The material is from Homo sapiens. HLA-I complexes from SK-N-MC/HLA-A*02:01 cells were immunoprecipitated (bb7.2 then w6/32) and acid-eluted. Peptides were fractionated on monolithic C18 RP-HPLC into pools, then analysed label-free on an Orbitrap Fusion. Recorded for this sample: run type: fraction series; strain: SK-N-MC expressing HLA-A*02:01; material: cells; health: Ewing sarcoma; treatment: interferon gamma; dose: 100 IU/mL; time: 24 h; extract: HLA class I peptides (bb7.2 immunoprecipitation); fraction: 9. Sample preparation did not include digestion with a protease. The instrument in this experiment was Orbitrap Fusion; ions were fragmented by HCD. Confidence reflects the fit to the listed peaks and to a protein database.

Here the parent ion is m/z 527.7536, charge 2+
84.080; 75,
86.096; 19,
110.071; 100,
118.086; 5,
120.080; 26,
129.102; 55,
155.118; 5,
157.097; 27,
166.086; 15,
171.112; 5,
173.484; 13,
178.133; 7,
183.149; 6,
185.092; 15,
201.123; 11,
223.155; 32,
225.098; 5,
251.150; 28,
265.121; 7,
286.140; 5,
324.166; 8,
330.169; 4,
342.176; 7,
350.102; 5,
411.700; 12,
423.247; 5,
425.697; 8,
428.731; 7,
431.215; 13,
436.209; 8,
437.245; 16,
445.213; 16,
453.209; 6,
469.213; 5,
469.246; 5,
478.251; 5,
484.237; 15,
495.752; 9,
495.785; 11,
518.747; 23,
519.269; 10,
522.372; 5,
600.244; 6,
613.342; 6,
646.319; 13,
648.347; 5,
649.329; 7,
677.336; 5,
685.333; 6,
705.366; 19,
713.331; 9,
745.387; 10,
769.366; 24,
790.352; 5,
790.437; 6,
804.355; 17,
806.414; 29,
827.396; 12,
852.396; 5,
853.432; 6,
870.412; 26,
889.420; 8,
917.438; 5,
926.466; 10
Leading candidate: SPTGGRM(+15.99)SVF
Confidence: confident
Next best: none close
Modifications: oxidation on M7
Theoretical neutral mass: 1053.4913 Da
Precursor error: +1.2 ppm
Share of listed intensity explained: 31%
Backbone bonds with an ion: 5 of 9
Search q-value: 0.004
Protein match: Protein transport protein Sec24A (SEC24A, O95486)
Location: 628-637
Precursor neutral mass: 1053.493 Da
Matched peaks: imm. F at 120.08, a2 at 157.10, y1 at 166.09, b2 at 185.09, b3 at 286.14, b9-H2O(2+) at 436.21, b9(2+) at 445.21, y9(2+) at 484.24, p-CH4SO(2+) at 495.75, p-H2O(2+) at 518.75, y6-CH4SO at 648.35, y7-CH4SO at 705.37, y7 at 769.37, b8 at 790.35, y8-CH4SO at 806.41, y8-H2O at 852.40, y8 at 870.41, b9 at 889.42